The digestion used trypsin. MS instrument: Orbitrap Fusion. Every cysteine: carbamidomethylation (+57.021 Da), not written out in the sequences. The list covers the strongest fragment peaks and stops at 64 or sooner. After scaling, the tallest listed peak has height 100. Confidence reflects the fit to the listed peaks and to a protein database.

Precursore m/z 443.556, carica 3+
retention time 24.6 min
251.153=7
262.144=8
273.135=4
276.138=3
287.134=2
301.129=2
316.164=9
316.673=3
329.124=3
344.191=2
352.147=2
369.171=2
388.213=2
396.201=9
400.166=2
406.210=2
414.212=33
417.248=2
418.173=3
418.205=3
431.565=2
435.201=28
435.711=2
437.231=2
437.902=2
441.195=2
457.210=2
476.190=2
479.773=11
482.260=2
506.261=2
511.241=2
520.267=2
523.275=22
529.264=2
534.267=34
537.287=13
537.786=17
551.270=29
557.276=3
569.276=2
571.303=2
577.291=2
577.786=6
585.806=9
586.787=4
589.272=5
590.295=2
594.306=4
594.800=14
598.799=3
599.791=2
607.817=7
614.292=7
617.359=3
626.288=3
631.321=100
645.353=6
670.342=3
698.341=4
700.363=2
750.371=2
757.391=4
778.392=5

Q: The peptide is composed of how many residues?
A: The peptide has 10 residues.

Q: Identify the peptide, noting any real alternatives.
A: HLYHFPVMER
Confidence in the match: 99%
Competing matches: none found

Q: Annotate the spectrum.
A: 435.20: y3+, 534.27: y4+, 631.32: y5+, 316.16: y5++, 778.39: y6+, 251.15: b2+, 414.21: b3+, 551.27: b4+, 276.14: b4++, 698.34: b5+, 287.13: y2-NH3+, 418.17: y3-NH3+, 614.29: y5-NH3+, 396.20: b3-H2O+, 523.28: a4+, 670.34: a5+, 273.14: internal YH-CO, 301.13: internal YH, 457.21: internal PVME

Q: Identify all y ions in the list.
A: y3, y4, y5 and y6.

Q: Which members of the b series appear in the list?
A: b2, b3, b4 and b5.

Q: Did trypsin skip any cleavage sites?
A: Zero missed sites.